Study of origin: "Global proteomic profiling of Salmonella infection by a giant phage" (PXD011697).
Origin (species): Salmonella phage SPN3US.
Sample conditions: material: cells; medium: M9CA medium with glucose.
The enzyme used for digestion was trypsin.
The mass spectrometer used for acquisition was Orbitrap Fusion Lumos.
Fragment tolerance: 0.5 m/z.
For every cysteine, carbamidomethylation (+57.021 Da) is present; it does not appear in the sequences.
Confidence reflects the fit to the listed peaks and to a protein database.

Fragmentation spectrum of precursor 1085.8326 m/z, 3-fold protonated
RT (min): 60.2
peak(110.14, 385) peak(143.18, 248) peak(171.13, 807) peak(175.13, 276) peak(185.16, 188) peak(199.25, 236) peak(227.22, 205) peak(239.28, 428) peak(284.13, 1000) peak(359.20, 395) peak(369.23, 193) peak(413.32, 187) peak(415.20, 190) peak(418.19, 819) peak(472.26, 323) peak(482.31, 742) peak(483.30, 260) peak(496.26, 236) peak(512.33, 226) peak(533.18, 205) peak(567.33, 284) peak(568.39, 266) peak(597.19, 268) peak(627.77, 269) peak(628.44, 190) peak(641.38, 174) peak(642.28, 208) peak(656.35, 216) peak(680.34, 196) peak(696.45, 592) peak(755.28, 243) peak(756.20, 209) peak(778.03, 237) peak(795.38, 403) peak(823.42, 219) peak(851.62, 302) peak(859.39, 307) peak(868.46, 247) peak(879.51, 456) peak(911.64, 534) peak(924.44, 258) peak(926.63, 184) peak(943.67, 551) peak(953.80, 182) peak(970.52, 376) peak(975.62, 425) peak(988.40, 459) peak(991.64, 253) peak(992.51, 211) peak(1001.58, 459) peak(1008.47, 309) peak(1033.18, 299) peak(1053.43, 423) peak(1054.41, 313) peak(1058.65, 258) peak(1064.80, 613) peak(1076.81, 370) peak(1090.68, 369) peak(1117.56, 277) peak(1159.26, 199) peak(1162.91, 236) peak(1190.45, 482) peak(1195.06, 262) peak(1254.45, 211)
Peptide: VAILDENIAHDDKPGLYHHEEYVDM(+15.99)CR 0.99
PTMs: oxidation on M25
Error: -0.0 ppm
Intensity explained: 53%
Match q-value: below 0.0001
Precursor neutral mass: 3254.476 Da
Order not shown by the fragments: V1-A2, P14-G15, Y17-H18, M25-C26
Fragment ions:
110.14  imm(H)
143.18  a2
171.13  b2
175.13  y1
284.13  b3
482.31  y3
483.30  y3+i
512.33  b5
597.19  y4
627.77  y9^2
641.38  b6
696.45  y5
755.28  b7
778.03  y11^2
795.38  b15^2
851.62  b16^2
859.39  y6
868.46  b8
911.64  y14^2
953.80  y23^3
975.62  y15^2
988.40  y7
991.64  y24^3
1001.58  b18^2
1033.18  y16^2
1058.65  b10-H2O
1076.81  b10
1090.68  y17^2
1117.56  y8
1159.26  y18^2
1254.45  y9